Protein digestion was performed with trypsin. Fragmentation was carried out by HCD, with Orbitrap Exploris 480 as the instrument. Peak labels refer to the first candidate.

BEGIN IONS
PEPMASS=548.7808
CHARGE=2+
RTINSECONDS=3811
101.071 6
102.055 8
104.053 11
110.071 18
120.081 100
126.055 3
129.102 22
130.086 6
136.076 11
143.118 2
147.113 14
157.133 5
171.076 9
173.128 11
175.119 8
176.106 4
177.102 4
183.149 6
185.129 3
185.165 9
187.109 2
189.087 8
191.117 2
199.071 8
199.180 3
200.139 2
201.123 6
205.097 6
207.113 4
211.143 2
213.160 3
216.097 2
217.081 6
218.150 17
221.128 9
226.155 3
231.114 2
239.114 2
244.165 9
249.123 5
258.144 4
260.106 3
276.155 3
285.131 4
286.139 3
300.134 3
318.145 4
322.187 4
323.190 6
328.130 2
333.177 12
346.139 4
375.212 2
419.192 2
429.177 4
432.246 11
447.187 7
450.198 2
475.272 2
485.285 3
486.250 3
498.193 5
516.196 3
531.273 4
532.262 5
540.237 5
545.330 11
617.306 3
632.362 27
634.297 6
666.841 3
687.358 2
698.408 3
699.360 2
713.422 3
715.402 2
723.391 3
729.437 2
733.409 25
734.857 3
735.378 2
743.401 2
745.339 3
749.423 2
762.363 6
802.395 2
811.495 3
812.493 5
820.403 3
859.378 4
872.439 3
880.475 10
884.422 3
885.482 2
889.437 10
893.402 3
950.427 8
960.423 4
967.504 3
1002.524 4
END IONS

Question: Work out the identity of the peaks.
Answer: y1+ +K 147.113; y2+ +A 218.150; y3+ +D 333.177; y4+ +V 432.246; y5+ +L 545.330; y6+ +S 632.362; y7+ +T 733.409; y8+ +F 880.475; y9+ +S 967.504; b2+ +ES 217.081; y1-H2O+ 129.102; y1-NH3+ 130.086; y2-H2O+ 200.139; y2-NH3+ 201.123; y7-H2O+ 715.402; b2-H2O+ 199.071; b3-H2O+ 346.139; b4-H2O+ 447.187; a1+ 102.055; a2+ 189.087; int(LV-CO) 185.165; int(LV) 213.160; int(FT-CO) 221.128; int(FT-H2O) 231.114; int(FT) 249.123; int(VDA) 286.139; immonium F 120.081

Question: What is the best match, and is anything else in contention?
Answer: ESFTSLVDAK
Probability correct: 99%

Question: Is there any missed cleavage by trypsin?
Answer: Missed sites: 0.

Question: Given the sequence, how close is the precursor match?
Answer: The deviation from the calculated m/z of 548.7797 is +2.0 ppm.

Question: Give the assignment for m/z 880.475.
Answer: Peak m/z 880.475 -> y8+: the last 8 residues (FTSLVDAK), charge 1+.

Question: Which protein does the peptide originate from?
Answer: DUF4738 domain-containing protein (DWX27_03025, A0AAQ0LSF9, Bacteroides intestinalis), residues 109 to 118.